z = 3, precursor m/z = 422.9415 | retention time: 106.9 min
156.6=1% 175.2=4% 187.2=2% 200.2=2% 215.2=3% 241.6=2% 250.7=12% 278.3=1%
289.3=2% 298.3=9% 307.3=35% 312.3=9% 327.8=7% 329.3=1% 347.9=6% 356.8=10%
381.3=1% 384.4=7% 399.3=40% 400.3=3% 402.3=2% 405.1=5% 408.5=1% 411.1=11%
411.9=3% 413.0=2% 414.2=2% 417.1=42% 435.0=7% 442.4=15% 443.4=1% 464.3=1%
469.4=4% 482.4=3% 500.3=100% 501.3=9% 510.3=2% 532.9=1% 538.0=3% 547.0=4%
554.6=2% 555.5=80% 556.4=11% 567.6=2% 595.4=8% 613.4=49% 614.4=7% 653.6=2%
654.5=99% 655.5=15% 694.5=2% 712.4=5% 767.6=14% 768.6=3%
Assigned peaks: 175.2 -> y1 +R, 312.3 -> y2 +H, 399.3 -> y3 +S, 500.3 -> y4 +T, 250.7 -> y4++, 613.4 -> y5 +L, 307.3 -> y5++, 712.4 -> y6 +V, 356.8 -> y6++, 442.4 -> b2 +[+229.1629]-VL, 555.5 -> b3 +L, 654.5 -> b4 +V, 327.8 -> b4++, 767.6 -> b5 +L, 384.4 -> b5++, 435.0 -> b6++ +T, 547.0 -> b8++ +SH, 482.4 -> y4-H2O, 595.4 -> y5-H2O, 298.3 -> y5-H2O++, 347.9 -> y6-H2O++, 469.4 -> b7-H2O++, 538.0 -> b8-H2O++, 417.1 -> p-H2O+++, 400.3 -> y3 13C, 443.4 -> b2 13C, 501.3 -> y4 13C, 556.4 -> b3 13C, 614.4 -> y5 13C, 655.5 -> b4 13C, 768.6 -> b5 13C
Suggested sequence: [+229.1629]-VLLVLTSHR, 0.99
Modified residues: a TMT 6/10/11-plex tag on the N-terminus | Bond coverage: 7 of 8 | Protein match: WD repeat-containing protein 54 (WDR54, Q9H977) | Species: Homo sapiens

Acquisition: The origin of the sample is Homo sapiens. The sample: run type: fraction series; strain: Jurkat; material: cells; health: T-cell acute lymphoblastic leukemia cell line; time: 4 hours; tmt channels: vehicle (DMSO) x3, ALV1 1 µM, ALV2 1 µM; fraction: 24. The protease used was trypsin. The instrument in this experiment was Orbitrap Fusion Lumos; ions were fragmented by CID. Low-resolution MS/MS; allow 0.5 m/z on fragment masses.